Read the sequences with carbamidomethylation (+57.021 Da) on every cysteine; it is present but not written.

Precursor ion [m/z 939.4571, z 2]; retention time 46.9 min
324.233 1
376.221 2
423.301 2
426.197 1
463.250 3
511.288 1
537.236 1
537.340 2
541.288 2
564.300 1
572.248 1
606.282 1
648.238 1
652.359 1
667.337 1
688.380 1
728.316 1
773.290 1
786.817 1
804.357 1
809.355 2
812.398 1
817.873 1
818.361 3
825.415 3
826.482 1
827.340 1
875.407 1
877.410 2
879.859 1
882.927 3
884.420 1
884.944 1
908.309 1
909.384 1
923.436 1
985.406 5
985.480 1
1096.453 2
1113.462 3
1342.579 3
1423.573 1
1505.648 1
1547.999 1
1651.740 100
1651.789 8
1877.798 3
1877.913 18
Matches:
1. LIPVNDLQCTCTSQTK (99%)
Modified residues: only the fixed ones
Precursor error: -1.4 ppm
Share of listed intensity explained: 72%
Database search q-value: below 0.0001
Protein: Ectonucleotide pyrophosphatase/phosphodiesterase 1 (enpp1, A0A8C9WVM5)
Neutral mass: 1876.900 Da
Peak labels: 324.233 is b3 | 376.221 is y3 | 423.301 is b4 | 426.197 is int. PVND | 463.250 is y4 | 537.340 is b5 | 564.300 is y5 | 652.359 is b6 | 728.316 is y12^2 | 817.873 is y14-NH3^2 | 882.927 is y15^2 | 985.406 is y8 | 1096.453 is y9-NH3 | 1113.462 is y9 | 1651.740 is y14 | 1877.913 is precursor

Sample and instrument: Proteolytic enzyme: trypsin. MS/MS acquired on timsTOF Pro.